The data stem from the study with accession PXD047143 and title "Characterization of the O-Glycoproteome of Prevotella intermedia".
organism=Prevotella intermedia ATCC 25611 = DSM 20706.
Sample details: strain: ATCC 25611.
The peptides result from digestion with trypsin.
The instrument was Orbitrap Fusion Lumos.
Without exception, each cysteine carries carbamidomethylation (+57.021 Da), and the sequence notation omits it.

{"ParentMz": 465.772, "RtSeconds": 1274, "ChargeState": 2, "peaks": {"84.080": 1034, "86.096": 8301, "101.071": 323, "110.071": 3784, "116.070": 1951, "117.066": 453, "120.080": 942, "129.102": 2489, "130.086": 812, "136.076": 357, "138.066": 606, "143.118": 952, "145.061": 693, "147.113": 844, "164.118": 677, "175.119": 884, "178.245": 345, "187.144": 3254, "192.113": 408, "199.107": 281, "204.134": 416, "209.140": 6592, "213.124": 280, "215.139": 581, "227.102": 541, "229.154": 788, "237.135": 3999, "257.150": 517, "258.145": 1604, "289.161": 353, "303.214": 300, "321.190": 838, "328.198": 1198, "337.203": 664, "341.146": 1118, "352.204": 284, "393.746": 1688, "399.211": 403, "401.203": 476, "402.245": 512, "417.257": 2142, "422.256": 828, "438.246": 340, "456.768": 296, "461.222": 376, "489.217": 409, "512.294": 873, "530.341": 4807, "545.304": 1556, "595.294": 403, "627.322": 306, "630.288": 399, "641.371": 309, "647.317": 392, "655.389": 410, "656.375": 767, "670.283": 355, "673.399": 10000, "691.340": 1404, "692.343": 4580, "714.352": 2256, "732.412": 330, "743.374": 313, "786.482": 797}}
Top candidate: SGIE(me)INRK
Confidence: high
Modified residues: methylation on E4
Calculated mass: 929.5294 Da
Explained intensity: 48%
Cleavages seen: 7 of 7
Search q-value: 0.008
Species: Prevotella intermedia
Stretches of unproven order: none
Annotation: 673.399 [y5], 86.096 [L/I immonium], 530.341 [y4], 129.102 [y1-H2O], 417.257 [y3], 393.746 [y6 2+], 258.145 [b3], 328.198 [y5-H2O 2+], 84.080 [K-NH3 immonium], 147.113 [y1], 422.256 [y7 2+], 130.086 [y1-NH3], 786.482 [y6], 229.154 [IE(me)-CO internal], 656.375 [y5-NH3], 145.061 [b2], 337.203 [y5 2+], 257.150 [IE(me) internal], 401.203 [b4], 117.066 [a2], 655.389 [y5-H2O], 303.214 [y2], 456.768 [precursor-H2O 2+]